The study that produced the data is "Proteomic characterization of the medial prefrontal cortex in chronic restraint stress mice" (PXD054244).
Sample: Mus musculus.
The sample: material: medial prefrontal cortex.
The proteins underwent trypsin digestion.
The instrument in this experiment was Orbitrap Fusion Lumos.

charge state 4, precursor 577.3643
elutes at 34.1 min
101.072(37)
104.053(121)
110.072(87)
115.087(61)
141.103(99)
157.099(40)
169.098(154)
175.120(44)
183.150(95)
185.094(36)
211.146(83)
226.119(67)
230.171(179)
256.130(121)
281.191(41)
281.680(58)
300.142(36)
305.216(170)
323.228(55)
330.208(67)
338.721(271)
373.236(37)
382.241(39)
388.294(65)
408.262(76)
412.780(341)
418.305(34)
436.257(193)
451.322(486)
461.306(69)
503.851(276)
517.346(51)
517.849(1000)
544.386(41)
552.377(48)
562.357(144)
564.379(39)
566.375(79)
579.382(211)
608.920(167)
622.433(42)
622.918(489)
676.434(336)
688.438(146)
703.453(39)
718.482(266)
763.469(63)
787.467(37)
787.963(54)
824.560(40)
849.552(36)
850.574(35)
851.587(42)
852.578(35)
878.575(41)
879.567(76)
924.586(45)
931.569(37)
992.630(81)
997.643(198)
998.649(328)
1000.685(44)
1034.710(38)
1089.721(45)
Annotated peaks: y1 (451.322); y2 (579.382); y3 (676.434); y3^2+ (338.721); y4 (763.469); y4^2+ (382.241); b2 (824.560); b2^2+ (412.780); b3^2+ (461.306); b4^2+ (517.849); b5^2+ (566.375); b6^2+ (622.918); b7^2+ (688.438); y2-17 (562.357); y2-17^2+ (281.680); y3-17^2+ (330.208); y4-18^2+ (373.236); int(PA-28) (141.103); int(SP-28) (157.099); int(PA) (169.098); int(PI-28) (183.150); int(SP) (185.094); int(PI) (211.146); int(PQ) (226.119); int(PAS) (256.130); int(MPA) (300.142); immonium Q (101.072); immonium M (104.053); whole tag (305.216)
Top hit: [TMTpro]-SK[TMTpro]PIPIMPASPQK[TMTpro], probability 0.90
PTMs: a TMTpro tag on the N-terminus, a TMTpro tag on K2 and a TMTpro tag on K13; Calculated mass: 2305.4013 Da; Precursor error: +11.6 ppm; Bond coverage: 10 of 12; Source protein: Dynamin-1-like protein (Dnm1l, Q8K1M6); Measured neutral mass: 2305.428 Da; Order not shown by the fragments: S1-K2, P8-A9